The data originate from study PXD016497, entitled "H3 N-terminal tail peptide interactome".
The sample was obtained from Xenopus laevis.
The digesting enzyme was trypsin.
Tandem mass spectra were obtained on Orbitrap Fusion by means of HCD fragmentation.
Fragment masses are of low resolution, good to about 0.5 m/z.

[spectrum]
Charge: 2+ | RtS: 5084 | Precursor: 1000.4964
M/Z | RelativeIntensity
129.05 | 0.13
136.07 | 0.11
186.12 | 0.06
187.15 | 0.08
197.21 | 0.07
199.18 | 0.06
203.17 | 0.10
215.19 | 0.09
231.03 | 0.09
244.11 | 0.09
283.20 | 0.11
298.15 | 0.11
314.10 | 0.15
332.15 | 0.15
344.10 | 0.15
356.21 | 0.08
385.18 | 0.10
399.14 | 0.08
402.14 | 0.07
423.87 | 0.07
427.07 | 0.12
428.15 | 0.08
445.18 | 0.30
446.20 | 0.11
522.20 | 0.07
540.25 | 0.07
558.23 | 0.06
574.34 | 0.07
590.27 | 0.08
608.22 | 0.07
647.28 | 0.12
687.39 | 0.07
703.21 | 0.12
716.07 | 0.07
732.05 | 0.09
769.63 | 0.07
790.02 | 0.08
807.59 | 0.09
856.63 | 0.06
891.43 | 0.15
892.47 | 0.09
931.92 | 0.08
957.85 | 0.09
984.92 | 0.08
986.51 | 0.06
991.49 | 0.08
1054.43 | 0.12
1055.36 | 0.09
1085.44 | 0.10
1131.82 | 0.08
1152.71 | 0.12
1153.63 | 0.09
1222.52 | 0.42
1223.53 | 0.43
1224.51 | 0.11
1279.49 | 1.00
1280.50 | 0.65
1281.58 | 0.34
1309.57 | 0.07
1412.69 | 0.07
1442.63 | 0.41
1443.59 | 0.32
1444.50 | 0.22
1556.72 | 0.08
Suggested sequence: ITTELYGPAYTCLEAAAGR (0.99)
PTMs: none
Molecular formula: C88H138N22O29S
Theoretical neutral mass: 1998.9721 Da
Share of listed intensity explained: 51%
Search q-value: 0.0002
Residues whose order the peaks leave open: I1-T2, T3-L5, P8-A9, T11-C12, E14-R19
Peak labels:
1279.49	y13
1280.50	y13 iso1
1222.52	y12
1442.63	y14
1443.59	y14 iso1
445.18	b4 or y5
891.43	y9
703.21	b6-18
1054.43	y10
427.07	b4-18
298.15	b3-18
136.07	imm. Y
892.47	y9 iso1
215.19	b2
1055.36	y10 iso1
356.21	y4-18
187.15	a2
991.49	prec-18^2
574.34	y6
540.25	b5-18
197.21	b2-18
687.39	y7
558.23	b5